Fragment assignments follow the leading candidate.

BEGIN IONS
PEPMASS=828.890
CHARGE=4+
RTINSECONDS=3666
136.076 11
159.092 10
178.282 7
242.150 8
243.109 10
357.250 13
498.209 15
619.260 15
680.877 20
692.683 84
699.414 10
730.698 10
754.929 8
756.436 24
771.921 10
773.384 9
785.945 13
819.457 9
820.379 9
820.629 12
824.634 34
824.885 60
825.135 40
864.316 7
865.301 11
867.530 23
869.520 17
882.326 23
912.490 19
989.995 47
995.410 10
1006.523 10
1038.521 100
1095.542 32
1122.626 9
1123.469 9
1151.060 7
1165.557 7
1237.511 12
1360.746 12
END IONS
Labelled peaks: [(357.25, "y_3 +PLK"), (867.53, "y_8"), (990.00, "y_17++"), (1038.52, "y_18++ +P"), (692.68, "y_18+++"), (1095.54, "y_19++ +N"), (730.70, "y_19+++"), (773.38, "y_20+++ +Q"), (882.33, "b_7"), (995.41, "b_8 +I"), (1123.47, "b_9 +Q"), (1237.51, "b_10 +N"), (1006.52, "y_18-CH4SO++"), (1151.06, "y_20-NH3++"), (864.32, "b_7-H2O"), (865.30, "b_7-NH3"), (824.63, "p-NH3++++"), (242.15, "int. IQ"), (243.11, "int. QN"), (136.08, "imm. Y"), (159.09, "imm. W"), (824.89, "p-NH3++++ iso1"), (825.14, "p-NH3++++ iso2")]
First choice: WDNDSTYIQNPPFFEEM[Oxidation]SVEPGKVEPLK
Confidence in the match: 90%
Next best: none found
Modified residues: oxidation on M17 | Elemental formula: C150H218N34O49S | Bond coverage: 7 of 27 | Protein's organism: Bacillus subtilis

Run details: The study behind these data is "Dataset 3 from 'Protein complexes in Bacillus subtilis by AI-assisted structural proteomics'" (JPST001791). Sample: Bacillus subtilis subsp. subtilis str. 168. Recorded for this sample: strain: 168; material: cells, soluble proteome; treatment: in-cell crosslinking with DSSO; extract: crosslinked peptides enriched by cation exchange and size exclusion chromatography. Digestion enzyme: trypsin. The measurements were made on Orbitrap Fusion Lumos.